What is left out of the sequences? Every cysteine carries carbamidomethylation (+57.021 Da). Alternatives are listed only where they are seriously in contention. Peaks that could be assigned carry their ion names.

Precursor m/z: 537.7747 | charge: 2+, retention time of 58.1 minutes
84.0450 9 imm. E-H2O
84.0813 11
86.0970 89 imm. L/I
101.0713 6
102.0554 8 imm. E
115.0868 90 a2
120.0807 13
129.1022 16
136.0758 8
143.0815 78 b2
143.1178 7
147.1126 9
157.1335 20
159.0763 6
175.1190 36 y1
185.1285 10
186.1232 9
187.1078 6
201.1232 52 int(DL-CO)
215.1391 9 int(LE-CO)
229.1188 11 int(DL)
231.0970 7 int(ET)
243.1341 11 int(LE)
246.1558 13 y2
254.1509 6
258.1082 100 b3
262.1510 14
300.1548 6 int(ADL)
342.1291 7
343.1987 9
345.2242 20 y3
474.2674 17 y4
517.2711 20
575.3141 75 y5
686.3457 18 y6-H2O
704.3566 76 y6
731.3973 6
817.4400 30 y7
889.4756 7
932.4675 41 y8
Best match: AADLETEVAR - very strong
Elemental formula: C44H75N13O18; Error: -0.4 ppm; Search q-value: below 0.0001

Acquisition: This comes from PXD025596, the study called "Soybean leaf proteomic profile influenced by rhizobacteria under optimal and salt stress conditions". The sample comes from Glycine max. Sample conditions: material: leaf; setting: growth chamber, vermiculite; time: 28 days after planting. The proteins had been digested by trypsin. The spectra were recorded on Q Exactive HF.